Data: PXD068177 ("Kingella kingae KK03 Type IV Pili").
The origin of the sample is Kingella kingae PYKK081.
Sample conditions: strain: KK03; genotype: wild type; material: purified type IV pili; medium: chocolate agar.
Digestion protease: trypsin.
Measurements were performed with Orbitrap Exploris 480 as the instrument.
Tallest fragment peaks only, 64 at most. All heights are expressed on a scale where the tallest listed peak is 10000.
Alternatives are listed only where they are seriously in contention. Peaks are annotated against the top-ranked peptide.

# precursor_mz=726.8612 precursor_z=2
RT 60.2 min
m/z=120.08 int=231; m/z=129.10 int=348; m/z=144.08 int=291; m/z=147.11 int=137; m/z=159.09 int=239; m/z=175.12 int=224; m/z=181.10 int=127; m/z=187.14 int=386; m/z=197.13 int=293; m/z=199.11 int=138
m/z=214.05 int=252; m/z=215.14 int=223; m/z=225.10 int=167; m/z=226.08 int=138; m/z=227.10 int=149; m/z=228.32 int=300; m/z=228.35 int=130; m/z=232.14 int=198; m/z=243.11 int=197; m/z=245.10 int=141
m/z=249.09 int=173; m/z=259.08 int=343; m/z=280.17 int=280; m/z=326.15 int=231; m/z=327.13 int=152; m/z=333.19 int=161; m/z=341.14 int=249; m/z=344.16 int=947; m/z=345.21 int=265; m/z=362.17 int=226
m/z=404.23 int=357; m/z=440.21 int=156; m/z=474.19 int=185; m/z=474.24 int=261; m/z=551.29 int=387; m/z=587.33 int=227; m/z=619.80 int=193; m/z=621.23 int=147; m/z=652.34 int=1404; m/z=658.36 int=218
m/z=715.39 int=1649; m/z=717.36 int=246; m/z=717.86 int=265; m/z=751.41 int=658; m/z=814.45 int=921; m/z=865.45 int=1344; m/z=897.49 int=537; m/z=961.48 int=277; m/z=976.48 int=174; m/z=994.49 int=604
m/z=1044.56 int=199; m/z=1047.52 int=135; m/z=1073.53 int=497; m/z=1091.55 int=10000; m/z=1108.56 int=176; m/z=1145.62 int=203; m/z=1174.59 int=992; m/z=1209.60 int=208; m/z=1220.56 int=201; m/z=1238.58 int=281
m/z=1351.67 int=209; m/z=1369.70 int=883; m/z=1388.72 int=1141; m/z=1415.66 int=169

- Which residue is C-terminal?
  Arginine [R].

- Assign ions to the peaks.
  y1 +R (175.12), y2 +G (232.14), y3 +T (333.19), y4 +A (404.23), y5 +F (551.29), y6 +T (652.34), y7 +V (751.41), y8 +N (865.45), y9 +E (994.49), y10 +P (1091.55), y11 +M[+15.9949] (1238.58), y11++ (619.80), b2 +LT (215.14), b3 +M[+15.9949] (362.17), y9-H2O (976.48), y10-H2O (1073.53), y11-CH4SO (1174.59), y11-H2O (1220.56), b2-H2O (197.13), b3-H2O (344.16), a2 (187.14), parent-H2O++ (717.86), internal-PE-CO (199.11), internal-PE (227.10), internal-M[+15.9949]P (245.10), internal-TM[+15.9949] (249.09), internal-PEN (341.14), internal-PENV (440.21), imm(F) (120.08)

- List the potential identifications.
  * LTM[+15.9949]PENVTFATGR, confident

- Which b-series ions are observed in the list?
  b2 and b3.

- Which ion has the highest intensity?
  Ion y10 is the peak at m/z 1091.55: the last 10 residues (PENVTFATGR), charge 1+.

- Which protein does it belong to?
  Inner membrane lipoprotein YiaD (yiaD, A0AAX2J0V4), residues 103 to 115.

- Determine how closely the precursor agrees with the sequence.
  The calculated m/z is 726.8612, so the error is 0.0 ppm.